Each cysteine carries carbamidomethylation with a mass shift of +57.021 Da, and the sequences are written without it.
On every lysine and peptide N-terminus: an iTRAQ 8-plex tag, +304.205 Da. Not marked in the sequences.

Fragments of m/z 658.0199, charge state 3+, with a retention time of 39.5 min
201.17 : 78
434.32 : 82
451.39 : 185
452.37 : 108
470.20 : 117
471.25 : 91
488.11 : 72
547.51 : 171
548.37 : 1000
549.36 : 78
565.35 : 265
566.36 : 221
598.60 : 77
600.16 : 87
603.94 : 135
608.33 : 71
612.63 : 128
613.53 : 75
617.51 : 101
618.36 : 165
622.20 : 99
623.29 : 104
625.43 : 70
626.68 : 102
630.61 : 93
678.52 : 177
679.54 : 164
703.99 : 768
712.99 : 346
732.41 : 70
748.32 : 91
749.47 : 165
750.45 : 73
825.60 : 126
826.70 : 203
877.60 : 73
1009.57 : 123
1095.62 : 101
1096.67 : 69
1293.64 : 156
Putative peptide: ELANM(+15.99)DTESIPK 0.99
Modified residues: oxidation on M5; Mass error: -3.3 ppm; Matched intensity: 53%; From protein: G-protein coupled receptor-associated sorting protein 1 (Gprasp1, Q920R4); Order taken from the database: L2-A3, M5-T7, S9-I10
Fragment ions: 451.39 (y1) | 748.32 (y4) | 877.60 (y5) | 434.32 (b1) | 618.36 (b3) | 732.41 (b4) | 1095.62 (b7) | 712.99 (b10++) | 603.94 (b8-H2O++) | 1293.64 (b9-H2O) | 703.99 (b10-H2O++) | 547.51 (y7++ or b2) | 548.37 (y2 or b7++) | 1096.67 (b7 isotope)

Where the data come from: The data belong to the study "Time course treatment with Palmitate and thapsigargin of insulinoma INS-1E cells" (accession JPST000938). The biological source of the sample is Rattus rattus. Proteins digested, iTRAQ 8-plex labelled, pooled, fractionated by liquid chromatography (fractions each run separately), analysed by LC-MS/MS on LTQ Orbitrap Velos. Sample details: material: INS-1E insulinoma cells; strain: INS-1E. Protease used: trypsin. Fragmentation by CID; spectra measured on LTQ Orbitrap Velos. Low-resolution MS/MS; allow 0.5 m/z on fragment masses.